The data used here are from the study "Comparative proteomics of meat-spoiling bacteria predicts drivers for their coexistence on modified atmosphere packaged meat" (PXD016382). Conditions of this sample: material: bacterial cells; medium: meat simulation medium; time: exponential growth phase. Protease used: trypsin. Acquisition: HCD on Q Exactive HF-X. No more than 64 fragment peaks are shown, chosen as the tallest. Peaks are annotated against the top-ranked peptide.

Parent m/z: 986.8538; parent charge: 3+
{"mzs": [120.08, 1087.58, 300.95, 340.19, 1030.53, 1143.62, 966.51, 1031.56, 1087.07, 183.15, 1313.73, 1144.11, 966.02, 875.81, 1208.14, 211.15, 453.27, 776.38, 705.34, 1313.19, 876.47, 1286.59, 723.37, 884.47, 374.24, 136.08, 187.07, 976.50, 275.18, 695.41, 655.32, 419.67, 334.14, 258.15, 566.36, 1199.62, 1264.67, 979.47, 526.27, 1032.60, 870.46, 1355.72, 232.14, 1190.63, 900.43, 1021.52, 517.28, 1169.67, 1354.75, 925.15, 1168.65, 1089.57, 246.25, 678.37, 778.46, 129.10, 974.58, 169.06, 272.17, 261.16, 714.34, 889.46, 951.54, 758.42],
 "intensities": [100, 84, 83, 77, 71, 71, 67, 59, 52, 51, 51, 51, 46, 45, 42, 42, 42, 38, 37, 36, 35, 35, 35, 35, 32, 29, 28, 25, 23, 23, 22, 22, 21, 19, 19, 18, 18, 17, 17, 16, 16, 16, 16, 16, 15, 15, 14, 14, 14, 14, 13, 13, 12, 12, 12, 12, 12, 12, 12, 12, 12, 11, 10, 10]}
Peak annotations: y2 +QK at 275.18 | y3 +V at 374.24 | y7 at 778.46 | y9 +PV at 974.58 | y11 +HG at 1168.65 | y12 +W at 1354.75 | y16(2+) at 884.47 | y17(2+) +Y at 966.02 | y18(2+) +E at 1030.53 | y19(2+) +L at 1087.07 | y20(2+) +L at 1143.62 | y21(2+) +E at 1208.14 | y22(2+) +L at 1264.67 | y23(2+) +P at 1313.19 | y23(3+) at 875.81 | b2 +EG at 187.07 | b3 +F at 334.14 | y1-H2O at 129.10 | y2-NH3 at 258.15 | y18-H2O(2+) at 1021.52 | y21-NH3(2+) at 1199.62 | b2-H2O at 169.06 | b5-H2O at 526.27 | b6-H2O at 655.32 | PLE internal at 340.19 | PLEL internal at 453.27 | PLELL internal at 566.36 | PLELLE internal at 695.41 | imm F at 120.08 | imm Y at 136.08 | y17(2+) 13C at 966.51 | y19(2+) 13C at 1087.58 | y11 13C at 1169.67
Peptide candidates:
#1 EGFPLELLEYGNEIWHGPVGAYLVQK (confidence 99%)
Precursor error: +14.6 ppm; Matched intensity: 58%; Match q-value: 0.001; Protein match: bis(5'-nucleosyl)-tetraphosphatase (symmetrical) (yqeK, A0AAW9K8J5); Organism: Carnobacterium maltaromaticum; Measured neutral mass: 2957.540 Da; Stretches of unproven order: E1-G2, G11-I14, H16-G17, P18-V19, G20-L23, Q25-K26